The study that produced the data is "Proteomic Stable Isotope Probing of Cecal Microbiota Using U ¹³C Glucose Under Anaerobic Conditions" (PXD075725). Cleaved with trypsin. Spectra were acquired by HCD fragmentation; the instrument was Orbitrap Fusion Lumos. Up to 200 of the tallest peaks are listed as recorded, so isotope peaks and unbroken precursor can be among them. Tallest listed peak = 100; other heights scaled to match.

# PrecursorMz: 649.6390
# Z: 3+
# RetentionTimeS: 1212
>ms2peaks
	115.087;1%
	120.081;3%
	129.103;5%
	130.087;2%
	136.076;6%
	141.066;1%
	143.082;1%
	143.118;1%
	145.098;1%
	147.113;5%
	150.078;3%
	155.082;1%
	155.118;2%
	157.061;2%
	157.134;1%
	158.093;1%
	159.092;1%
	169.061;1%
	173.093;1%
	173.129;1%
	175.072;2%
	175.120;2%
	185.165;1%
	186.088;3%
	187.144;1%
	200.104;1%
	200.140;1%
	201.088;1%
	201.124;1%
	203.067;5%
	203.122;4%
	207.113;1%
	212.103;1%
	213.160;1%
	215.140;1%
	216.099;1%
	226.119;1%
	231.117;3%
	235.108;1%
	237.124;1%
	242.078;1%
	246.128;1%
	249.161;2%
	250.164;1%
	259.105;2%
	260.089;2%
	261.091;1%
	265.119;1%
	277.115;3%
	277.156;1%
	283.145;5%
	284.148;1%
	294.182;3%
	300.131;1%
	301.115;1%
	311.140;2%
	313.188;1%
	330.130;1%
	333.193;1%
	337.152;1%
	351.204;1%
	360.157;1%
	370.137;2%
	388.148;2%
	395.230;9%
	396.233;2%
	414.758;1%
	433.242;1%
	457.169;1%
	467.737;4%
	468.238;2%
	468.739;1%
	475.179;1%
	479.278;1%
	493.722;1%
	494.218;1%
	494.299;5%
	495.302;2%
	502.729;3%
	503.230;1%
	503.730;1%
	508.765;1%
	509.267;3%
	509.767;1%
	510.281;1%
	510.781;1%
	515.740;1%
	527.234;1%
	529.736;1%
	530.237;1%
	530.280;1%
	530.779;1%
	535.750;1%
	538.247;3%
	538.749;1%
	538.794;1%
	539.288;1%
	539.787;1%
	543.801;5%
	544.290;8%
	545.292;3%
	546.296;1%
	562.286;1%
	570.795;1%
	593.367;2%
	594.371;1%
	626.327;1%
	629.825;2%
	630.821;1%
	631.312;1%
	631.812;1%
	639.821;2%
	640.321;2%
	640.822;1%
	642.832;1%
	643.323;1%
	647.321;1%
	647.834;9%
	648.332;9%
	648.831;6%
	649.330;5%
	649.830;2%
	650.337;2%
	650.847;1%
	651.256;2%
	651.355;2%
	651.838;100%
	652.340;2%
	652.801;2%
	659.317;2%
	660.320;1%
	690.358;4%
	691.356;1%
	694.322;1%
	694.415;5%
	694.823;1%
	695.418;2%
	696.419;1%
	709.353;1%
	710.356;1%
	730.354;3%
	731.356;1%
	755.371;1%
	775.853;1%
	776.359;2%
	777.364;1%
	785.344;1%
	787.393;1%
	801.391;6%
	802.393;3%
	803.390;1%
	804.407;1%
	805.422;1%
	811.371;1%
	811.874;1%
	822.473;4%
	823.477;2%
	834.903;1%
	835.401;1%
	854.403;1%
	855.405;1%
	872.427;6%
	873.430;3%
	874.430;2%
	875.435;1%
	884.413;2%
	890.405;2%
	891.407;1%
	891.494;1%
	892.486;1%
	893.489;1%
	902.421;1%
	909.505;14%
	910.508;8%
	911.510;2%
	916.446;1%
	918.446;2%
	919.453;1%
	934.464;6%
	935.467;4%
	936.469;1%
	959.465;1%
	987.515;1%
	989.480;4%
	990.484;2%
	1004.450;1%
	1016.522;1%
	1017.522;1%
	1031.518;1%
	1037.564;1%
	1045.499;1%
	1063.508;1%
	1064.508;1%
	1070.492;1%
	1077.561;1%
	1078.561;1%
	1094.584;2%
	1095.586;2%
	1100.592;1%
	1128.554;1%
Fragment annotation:
* 147.113 = y1 +K
* 333.193 = y2 +W
* 544.290 = y4 +PN
* 659.317 = y5 +D
* 730.354 = y6 +A
* 801.391 = y7 +A
* 872.427 = y8 +A
* 647.321 = b7
* 776.359 = b8 +E
* 890.405 = b9 +N
* 1004.450 = b10 +N
* 502.729 = b10(2+)
* 538.247 = b11(2+) +A
* 129.103 = y1-H2O
* 130.087 = y1-NH3
* 493.722 = b10-H2O(2+)
* 494.218 = b10-NH3(2+)
* 529.736 = b11-NH3(2+)
* 159.092 = imm(W)
* 503.230 = b10(2+) iso1
* 503.730 = b10(2+) iso2
* 530.237 = b11-NH3(2+) iso1
* 538.749 = b11(2+) iso1
* 545.292 = y4 iso1
* 546.296 = y4 iso2
* 660.320 = y5 iso1
* 731.356 = y6 iso1
* 777.364 = b8 iso1
* 802.393 = y7 iso1
* 803.390 = y7 iso2
* 873.430 = y8 iso1
* 874.430 = y8 iso2
* 875.435 = y8 iso3
* 891.407 = b9 iso1
Peptide call: GGSSMKVENNAAAADPNWK (highly likely)
Formula: C81H127N25O29S
Theoretical neutral mass: 1945.8952 Da
Mass error: -0.0 ppm
Matched intensity: 16%
Bonds covered: 11 of 18
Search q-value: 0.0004
Residues whose order the peaks leave open: G1-V7, P16-N17